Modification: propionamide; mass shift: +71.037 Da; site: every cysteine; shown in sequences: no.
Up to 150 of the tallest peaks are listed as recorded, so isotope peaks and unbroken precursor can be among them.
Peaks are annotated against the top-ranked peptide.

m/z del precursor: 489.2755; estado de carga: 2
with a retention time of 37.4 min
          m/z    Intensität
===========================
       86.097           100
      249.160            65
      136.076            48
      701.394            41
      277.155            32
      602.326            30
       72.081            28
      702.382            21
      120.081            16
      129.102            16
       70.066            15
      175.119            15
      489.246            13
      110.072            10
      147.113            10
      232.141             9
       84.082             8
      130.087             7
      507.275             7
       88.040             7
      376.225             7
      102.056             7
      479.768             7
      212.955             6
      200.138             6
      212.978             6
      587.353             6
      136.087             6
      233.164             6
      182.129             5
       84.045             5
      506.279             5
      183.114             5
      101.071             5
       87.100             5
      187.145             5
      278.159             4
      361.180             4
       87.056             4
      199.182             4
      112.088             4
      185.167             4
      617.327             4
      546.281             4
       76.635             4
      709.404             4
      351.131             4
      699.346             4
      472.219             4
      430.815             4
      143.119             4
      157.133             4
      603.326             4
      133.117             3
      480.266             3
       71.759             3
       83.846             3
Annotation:
72.081: Imm-V
84.045: Imm-E-H2O
86.097: Imm-L/I
87.100: Imm-L/I isotope
101.071: Imm-Q
102.056: Imm-E
112.088: Imm-R-NH3
136.076: Imm-Y
175.119: y1
232.141: y2
249.160: a2
277.155: b2
278.159: b2 isotope
361.180: y3
376.225: b3
472.219: y4-NH3
602.326: y5
603.326: y5 isotope
701.394: y6
Interpretation: LYVLQEGR
Est. probability: 95%
Next best: nothing close
PTMs: none
Elemental formula: C44H72N12O13
Theoretical neutral mass: 976.5342 Da
Precursor mass error: +2.3 ppm
Matched intensity: 62%
Backbone bonds with an ion: 5 of 7
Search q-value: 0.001

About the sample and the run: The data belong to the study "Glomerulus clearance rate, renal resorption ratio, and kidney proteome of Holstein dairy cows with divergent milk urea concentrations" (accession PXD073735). Sample source (organism): Bos taurus. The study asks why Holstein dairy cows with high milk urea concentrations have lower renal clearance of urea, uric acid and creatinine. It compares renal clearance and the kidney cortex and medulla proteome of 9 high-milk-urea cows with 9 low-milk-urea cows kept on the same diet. The sample: strain: German Holstein; material: kidney cortex and medulla; medium: total mixed ration, 15% crude protein. The sample was digested using trypsin. Instrument for these spectra: Q Exactive HF.